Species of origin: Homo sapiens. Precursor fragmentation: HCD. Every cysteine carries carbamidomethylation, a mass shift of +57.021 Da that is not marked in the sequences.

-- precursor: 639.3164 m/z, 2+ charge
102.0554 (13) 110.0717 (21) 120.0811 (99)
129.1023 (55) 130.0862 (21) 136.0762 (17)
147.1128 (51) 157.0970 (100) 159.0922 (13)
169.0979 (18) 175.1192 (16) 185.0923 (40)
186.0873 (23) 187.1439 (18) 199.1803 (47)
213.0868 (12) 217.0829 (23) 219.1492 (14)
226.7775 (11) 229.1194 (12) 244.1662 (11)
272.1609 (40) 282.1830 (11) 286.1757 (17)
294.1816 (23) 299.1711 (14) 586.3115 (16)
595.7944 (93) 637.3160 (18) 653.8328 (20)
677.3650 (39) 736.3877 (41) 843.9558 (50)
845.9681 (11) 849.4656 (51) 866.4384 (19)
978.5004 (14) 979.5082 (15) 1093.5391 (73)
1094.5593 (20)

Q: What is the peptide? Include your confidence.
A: SPN[+0.9840]ELVDDLFK
Match confidence: very strong, 99%

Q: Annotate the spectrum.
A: Imm-E (102.0554); Imm-F (120.0811); y1-H2O (129.1023); y1-NH3 (130.0862); y1 (147.1128); a2 (157.0970); b2 (185.0923); int. PN[+0.9840] (213.0868); int. DL (229.1194); y2 (294.1816); y10++ (595.7944); y5 (637.3160); y6 (736.3877); y7 (849.4656); y8 (978.5004); y8 isotope (979.5082); y9 (1093.5391)

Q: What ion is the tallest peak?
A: The ion observed at m/z 157.0970 is a2. It represents the first 2 residues (SP), charge 1+, minus CO.

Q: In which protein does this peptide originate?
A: NSFL1 cofactor p47 (NSFL1C, Q9UNZ2), residues 114 to 124.

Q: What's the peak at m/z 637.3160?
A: m/z 637.3160 = y5; the last 5 residues (DDLFK), charge 1+.